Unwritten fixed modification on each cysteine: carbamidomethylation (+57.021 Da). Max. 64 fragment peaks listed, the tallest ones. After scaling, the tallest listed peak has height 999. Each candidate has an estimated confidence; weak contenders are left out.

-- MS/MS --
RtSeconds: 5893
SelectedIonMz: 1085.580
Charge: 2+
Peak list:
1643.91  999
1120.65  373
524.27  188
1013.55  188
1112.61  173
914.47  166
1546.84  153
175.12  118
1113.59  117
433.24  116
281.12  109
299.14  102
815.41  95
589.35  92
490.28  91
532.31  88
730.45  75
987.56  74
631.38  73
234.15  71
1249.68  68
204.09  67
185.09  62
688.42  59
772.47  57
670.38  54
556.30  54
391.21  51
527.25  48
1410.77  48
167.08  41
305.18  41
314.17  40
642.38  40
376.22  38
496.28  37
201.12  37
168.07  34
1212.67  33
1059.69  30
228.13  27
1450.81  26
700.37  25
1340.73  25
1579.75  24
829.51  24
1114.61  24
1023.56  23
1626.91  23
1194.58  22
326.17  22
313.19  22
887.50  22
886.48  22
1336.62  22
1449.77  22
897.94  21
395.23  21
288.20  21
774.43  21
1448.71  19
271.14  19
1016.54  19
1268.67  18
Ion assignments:
234.15: y2
305.18: y3
376.22: y4
433.24: y5
532.31: y6
631.38: y7
730.45: y8
829.51: y9
1120.65: y12
1249.68: y13
1546.84: y16
1643.91: y17
326.17: b3
527.25: b5
1626.91: y17-NH3
914.47: y19-NH3++
201.12: a2
167.08: int. PS-H2O
185.09: int. PS
228.13: int. VGA
281.12: int. PSN-H2O
299.14: int. PSN
391.21: int. PGHV
490.28: int. PGHVV
524.27: int. PPSLE
589.35: int. PGHVVV
Proposed peptide: LDPSNPPSLEPGHVVVVGAASK - 99%
Explained intensity: 64%; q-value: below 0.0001; Source protein: Adducin related protein (G4V7X9)

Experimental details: The sample under study is from Schistosoma mansoni. Experimental condition: material: male head; time: adult, 45 days after mouse infection; sex: male. Digest: trypsin.